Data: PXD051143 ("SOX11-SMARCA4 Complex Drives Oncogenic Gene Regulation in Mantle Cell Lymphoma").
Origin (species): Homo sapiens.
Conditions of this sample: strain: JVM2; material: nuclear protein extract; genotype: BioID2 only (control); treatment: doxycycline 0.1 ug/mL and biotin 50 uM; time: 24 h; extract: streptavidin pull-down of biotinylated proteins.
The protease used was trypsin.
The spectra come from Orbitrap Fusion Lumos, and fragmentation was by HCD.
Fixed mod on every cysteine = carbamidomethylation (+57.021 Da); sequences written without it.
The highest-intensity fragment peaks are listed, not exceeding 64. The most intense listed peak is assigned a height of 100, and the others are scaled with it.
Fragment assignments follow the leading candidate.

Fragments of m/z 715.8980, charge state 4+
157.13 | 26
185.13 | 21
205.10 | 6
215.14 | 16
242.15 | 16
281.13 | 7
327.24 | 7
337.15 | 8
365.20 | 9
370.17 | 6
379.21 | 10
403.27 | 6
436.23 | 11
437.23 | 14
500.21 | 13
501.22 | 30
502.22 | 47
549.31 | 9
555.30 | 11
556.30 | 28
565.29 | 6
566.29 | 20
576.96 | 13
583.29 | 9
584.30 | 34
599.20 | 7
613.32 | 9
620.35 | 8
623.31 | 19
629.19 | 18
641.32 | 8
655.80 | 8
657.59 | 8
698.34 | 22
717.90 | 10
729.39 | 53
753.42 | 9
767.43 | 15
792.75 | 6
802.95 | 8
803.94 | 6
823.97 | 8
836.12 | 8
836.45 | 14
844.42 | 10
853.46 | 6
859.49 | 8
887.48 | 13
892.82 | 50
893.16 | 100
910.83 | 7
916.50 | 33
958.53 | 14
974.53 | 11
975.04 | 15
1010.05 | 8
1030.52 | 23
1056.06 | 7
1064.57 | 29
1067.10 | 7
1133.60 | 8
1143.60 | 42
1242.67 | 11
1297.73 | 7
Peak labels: 157.13 a2, 185.13 b2, 242.15 b3, 365.20 y6++, 379.21 internal LQH, 403.27 y3, 613.32 y11-NH3++, 729.39 y6, 803.94 y14++, 836.12 y22+++, 836.45 y22+++ 13C, 844.42 y7, 853.46 y15++, 859.49 b16++, 892.82 y24+++, 893.16 y24+++ 13C, 916.50 y25+++, 958.53 y17++, 1030.52 y9, 1056.06 y19-NH3++, 1064.57 y19++, 1143.60 y10, 1242.67 y11
Best match: LAGLLQHPDPIVINHVISVDPNDQKK (99%)
Chemical formula: C128H210N36O38; Calculated mass: 2859.5607 Da; Error: +0.8 ppm; Matched intensity: 49%; Species: Homo sapiens; Neutral mass: 2859.563 Da; Order not fixed by the main ion series: L5-H7, P8-D9, P10-I11, I13-H15, S18-V19, P21-D23, Q24-K26